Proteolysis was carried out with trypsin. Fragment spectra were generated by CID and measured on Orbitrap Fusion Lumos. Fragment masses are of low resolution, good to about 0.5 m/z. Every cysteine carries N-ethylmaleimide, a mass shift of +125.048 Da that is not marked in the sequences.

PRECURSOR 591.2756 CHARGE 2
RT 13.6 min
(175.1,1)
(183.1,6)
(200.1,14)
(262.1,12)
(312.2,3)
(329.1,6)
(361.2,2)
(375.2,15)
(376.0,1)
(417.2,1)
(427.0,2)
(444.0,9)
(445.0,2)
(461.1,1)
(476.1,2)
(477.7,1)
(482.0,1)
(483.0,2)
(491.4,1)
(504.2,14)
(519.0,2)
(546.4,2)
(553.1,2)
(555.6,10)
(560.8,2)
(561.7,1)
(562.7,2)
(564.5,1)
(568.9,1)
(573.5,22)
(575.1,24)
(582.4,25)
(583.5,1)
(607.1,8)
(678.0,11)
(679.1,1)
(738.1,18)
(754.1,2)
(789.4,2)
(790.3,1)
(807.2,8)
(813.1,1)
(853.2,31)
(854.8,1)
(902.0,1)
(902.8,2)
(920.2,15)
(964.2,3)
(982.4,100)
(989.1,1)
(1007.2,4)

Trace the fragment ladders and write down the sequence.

The precursor sits at m/z 591.2756 with charge 2+, so the neutral mass is 1180.537 Da.

Here is the y series, read from the C-terminus and starting from water plus a proton (19.018):
y2 262.1: +243.1 = a mass that would fit D + K/Q, or E + N, or G + W, or R + S
y3 375.2: +113.1 = L/I
y4 504.2: +129.0 = E
y5 575.1: +70.9 = A
y6 738.1: +163.0 = Y
y7 853.2: +115.1 = D
y8 982.4: +129.2 = E
What is left from the last y ion to MH+: 199.1 = a mass that would fit A + K/Q

b series from the N-terminal end, starting value H+ (1.007):
b2 200.1: +199.1 = a mass that would fit A + K/Q
b3 329.1: +129.0 = E
b4 444.0: +114.9 = D
b5 607.1: +163.1 = Y
b6 678.0: +70.9 = A
b7 807.2: +129.2 = E
b8 920.2: +113.0 = L/I
b9 1007.2: +87.0 = S
Delta mass, final b ion to full peptide (MH+ minus water): 156.3 = R

Combined: <199.1>EDYAELSR. These steps give only the mass of each gap. Leu and Ile weigh the same, so both are written L.

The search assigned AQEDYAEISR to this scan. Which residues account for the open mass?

199.1 = AQ (calculated 199.096)
Whole peptide: calculated 1180.536 Da, measured 1180.537.

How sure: almost certain
Fragment annotation:
262.1	y2+
375.2	y3+
504.2	y4+
575.1	y5+
738.1	y6+
853.2	y7+
982.4	y8+
555.6	y9++
200.1	b2+
329.1	b3+
444.0	b4+
607.1	b5+
678.0	b6+
807.2	b7+
920.2	b8+
1007.2	b9+
964.2	y8-H2O+
183.1	b2-NH3+
312.2	b3-NH3+
427.0	b4-NH3+
789.4	b7-H2O+
582.4	parent-H2O++
376.0	y3+ isotope
445.0	b4+ isotope
679.1	b6+ isotope